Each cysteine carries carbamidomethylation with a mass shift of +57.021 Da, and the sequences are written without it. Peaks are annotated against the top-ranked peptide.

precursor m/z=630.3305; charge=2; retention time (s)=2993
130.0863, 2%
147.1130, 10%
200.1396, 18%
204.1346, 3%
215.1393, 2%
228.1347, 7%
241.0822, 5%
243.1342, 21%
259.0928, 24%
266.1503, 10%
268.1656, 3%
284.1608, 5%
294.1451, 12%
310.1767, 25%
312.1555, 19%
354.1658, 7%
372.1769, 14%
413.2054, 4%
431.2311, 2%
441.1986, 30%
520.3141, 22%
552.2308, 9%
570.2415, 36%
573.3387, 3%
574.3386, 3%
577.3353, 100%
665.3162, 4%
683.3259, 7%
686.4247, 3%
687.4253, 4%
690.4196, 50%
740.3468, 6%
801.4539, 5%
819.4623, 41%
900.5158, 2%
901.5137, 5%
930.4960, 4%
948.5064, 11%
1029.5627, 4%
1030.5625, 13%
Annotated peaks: 130.09: y1-NH3 | 147.11: y1 | 215.14: int(LE-CO) | 241.08: int(EE-H2O) | 243.13: int(LE) | 259.09: int(EE) | 268.17: int(LGP) | 284.16: a3 | 294.15: b3-H2O | 310.18: y2 | 312.16: b3 | 354.17: int(LEE-H2O) | 372.18: int(LEE) | 413.21: a4 | 431.23: int(GPIY) | 441.20: b4 | 520.31: y4 | 552.23: b5-H2O | 570.24: b5 | 577.34: y5 | 665.32: b6-H2O | 683.33: b6 | 690.42: y6 | 740.35: b7 | 801.45: y7-H2O | 819.46: y7 | 930.50: y8-H2O | 948.51: y8
Possible peptides:
#1 (pyro)-QSLEELGPIYK	99%
PTMs: cyclisation to pyroglutamate on the N-terminus
Molecular formula: C58H90N12O19
Error: +1.5 ppm
Matched intensity: 87%
From protein: GTP-binding protein Di-Ras1 (DIRAS1, O95057)
Position in protein: 92-102
Organism: Homo sapiens
Measured neutral mass: 1258.646 Da
Residues the ladder does not order: Q1-L3, P8-I9

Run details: Taxon: Homo sapiens. Proteins were digested with trypsin. Fragmented by HCD.